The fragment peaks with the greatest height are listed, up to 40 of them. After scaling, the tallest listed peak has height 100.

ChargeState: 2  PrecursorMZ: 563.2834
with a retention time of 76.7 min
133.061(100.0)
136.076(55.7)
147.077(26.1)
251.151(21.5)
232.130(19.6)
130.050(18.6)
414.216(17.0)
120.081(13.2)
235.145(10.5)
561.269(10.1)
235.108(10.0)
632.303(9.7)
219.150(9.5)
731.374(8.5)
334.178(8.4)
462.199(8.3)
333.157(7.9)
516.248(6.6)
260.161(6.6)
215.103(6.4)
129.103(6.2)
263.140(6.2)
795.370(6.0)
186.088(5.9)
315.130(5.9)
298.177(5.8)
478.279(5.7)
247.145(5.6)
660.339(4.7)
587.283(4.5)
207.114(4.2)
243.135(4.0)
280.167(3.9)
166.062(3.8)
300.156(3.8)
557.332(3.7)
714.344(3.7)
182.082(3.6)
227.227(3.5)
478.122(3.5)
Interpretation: VFGQEVAYVN
Estimated confidence: 0.99
Molecular formula: C52H76N12O16; Matched intensity: 69%; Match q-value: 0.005; Measured neutral mass: 1124.552 Da; Peptide ends: one end was not made by the enzyme; Residues the ladder does not order: V1-F2, G3-E5
Ions assigned:
133.061(100.0) y1
136.076(55.7) Y immonium
147.077(26.1) ?
251.151(21.5) ?
232.130(19.6) y2
130.050(18.6) ?
414.216(17.0) b4-H2O
120.081(13.2) F immonium
235.145(10.5) int YV-CO
561.269(10.1) b5
235.108(10.0) int AY
632.303(9.7) ?
219.150(9.5) a2
731.374(8.5) b7
334.178(8.4) int VAY
462.199(8.3) int FGQE
333.157(7.9) int FGQ
516.248(6.6) ?
260.161(6.6) ?
215.103(6.4) y2-NH3
129.103(6.2) ?
263.140(6.2) int YV
795.370(6.0) ?
186.088(5.9) int GQ
315.130(5.9) int GQE
298.177(5.8) ?
478.279(5.7) ?
247.145(5.6) b2
660.339(4.7) b6
587.283(4.5) ?
207.114(4.2) int AY-CO
243.135(4.0) ?
280.167(3.9) ?
166.062(3.8) ?
300.156(3.8) int EVA
557.332(3.7) ?
714.344(3.7) b7-NH3
182.082(3.6) ?
227.227(3.5) ?
478.122(3.5) ?

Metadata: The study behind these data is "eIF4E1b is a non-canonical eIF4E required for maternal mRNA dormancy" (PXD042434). The sample derives from Danio rerio. Digestion protease: trypsin. Peptides were fragmented with HCD.